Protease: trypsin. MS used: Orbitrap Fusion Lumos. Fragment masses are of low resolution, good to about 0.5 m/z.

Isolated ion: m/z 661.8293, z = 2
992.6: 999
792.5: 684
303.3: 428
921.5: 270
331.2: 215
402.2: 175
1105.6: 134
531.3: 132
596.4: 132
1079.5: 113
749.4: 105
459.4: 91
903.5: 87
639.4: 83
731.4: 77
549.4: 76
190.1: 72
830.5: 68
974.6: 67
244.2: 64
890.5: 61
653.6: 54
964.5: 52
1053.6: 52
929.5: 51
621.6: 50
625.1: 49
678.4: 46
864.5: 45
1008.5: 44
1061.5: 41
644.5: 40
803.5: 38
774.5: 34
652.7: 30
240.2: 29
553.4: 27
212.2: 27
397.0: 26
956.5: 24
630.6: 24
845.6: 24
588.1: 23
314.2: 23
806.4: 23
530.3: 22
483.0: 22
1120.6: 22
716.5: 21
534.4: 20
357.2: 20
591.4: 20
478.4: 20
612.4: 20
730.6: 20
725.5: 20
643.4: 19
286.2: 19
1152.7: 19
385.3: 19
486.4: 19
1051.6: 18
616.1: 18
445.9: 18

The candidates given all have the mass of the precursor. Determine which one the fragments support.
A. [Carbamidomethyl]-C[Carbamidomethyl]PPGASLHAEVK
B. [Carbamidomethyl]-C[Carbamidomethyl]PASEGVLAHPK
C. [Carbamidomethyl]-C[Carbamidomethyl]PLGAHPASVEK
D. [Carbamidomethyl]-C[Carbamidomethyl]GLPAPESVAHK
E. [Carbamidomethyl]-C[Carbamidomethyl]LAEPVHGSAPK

The answer is E, [Carbamidomethyl]-C[Carbamidomethyl]LAEPVHGSAPK.

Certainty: very likely
Marked peaks: y2 at 244.2; y5 at 459.4; y6 at 596.4; y8 at 792.5; y8(2+) at 397.0; y10 at 992.6; y11 at 1105.6; y11(2+) at 553.4; b2 at 331.2; b4 at 531.3; b7 at 864.5; b9 at 1008.5; b10 at 1079.5; y7-17 at 678.4; y8-18 at 774.5; y10-18 at 974.6; b10-18 at 1061.5; a1 at 190.1; a2 at 303.3; b3 or y4 at 402.2; y9-18 or b8-18 at 903.5; y9 or b8 at 921.5